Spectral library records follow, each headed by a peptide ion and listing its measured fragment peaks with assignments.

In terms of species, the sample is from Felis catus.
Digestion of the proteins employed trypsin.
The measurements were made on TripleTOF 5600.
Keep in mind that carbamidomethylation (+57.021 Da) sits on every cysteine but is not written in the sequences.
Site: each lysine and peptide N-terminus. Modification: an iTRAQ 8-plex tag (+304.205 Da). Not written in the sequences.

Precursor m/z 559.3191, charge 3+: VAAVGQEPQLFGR
136.077 7
143.102 9
145.104 16
158.092 13 y1-NH3
169.062 9
175.119 33 y1
186.089 14 GQ internal
201.183 15
203.183 9
205.189 8
215.113 8 y2-NH3
219.194 7
226.118 35 PQ internal
232.140 10 y2
241.082 11
288.202 43
305.213 28 tag ion
337.151 15
339.204 12 PQL internal
362.186 9 y3-NH3
376.281 13
379.211 16 y3
404.281 93 b1
418.290 9
475.316 96 b2
492.294 21 y4
509.298 8
518.357 9 a3
546.355 100 b3
547.371 11
603.331 11 y5-NH3
620.352 18 y5
645.427 15 b4
702.441 8 b5
717.405 99 y6
718.379 10
718.431 9
814.519 12
1031.511 7
1118.707 8
Conf.: almost certain, 99%

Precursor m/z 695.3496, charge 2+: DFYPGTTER
143.101 12
160.088 16
162.096 13
165.118 14
166.102 46
175.122 35 y1
201.183 33
219.195 11
262.148 13
262.160 18
272.172 16
305.209 10 tag ion
375.200 24
376.252 17
420.244 18 b1
451.318 10
468.274 16
539.312 19 a2
660.321 13 y6
887.467 10
970.453 15 y8
985.496 10 b6
1015.450 14
1015.480 28
1085.498 49
1085.526 24
1086.473 31
1086.521 47 b7
1086.564 15
1128.591 12
1171.519 20
1230.575 14
1244.608 21
1248.600 28
1250.571 10
1250.630 10
1371.693 14
1389.537 13
1389.690 100 parent
1389.744 49
Conf.: almost certain, 99%

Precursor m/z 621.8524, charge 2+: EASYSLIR
136.076 5 Y immonium
147.109 3
158.094 3 y1-NH3
166.102 4
175.118 15 y1
201.180 14
203.184 3
219.193 7
271.178 5 y2-NH3
305.213 3 tag ion
434.250 16 b1
505.276 3
505.298 3 b2
574.307 3 b3-H2O
592.316 4 b3
738.390 3
738.419 4 y6
809.442 20 y7
810.460 3
824.399 6 b5-H2O
842.401 6
842.432 5 b5
920.482 5
938.463 8
938.497 61
938.538 8
955.502 3 b6
1022.488 3
1024.492 5
1024.533 7
1096.585 8
1096.618 4
1098.577 4
1098.604 7
1100.587 7
1100.624 3
1100.651 3
1102.593 8
1102.641 5
1242.701 100 parent
Conf.: almost certain, 99%

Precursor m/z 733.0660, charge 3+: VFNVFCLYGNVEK
136.075 96 Y immonium
143.100 30
145.104 30
201.183 55
203.180 29
205.189 35
219.196 51
221.189 26
223.200 26
262.118 26
305.201 38
305.217 42
403.274 24
404.273 83 b1
451.311 90 y1
451.337 26
452.282 32
508.332 26
551.346 45 b2
580.333 35
580.361 81 y2
599.343 33
642.334 29
642.366 49
643.348 32
665.367 65
665.392 94 b3
665.418 26
679.416 46 y3
736.463 38 a4
763.456 26
764.421 65
764.452 100 b4
764.474 64
793.450 24
850.488 54 y5
911.557 38
980.553 64
1043.566 30
1071.561 51 b6
Conf.: almost certain, 99%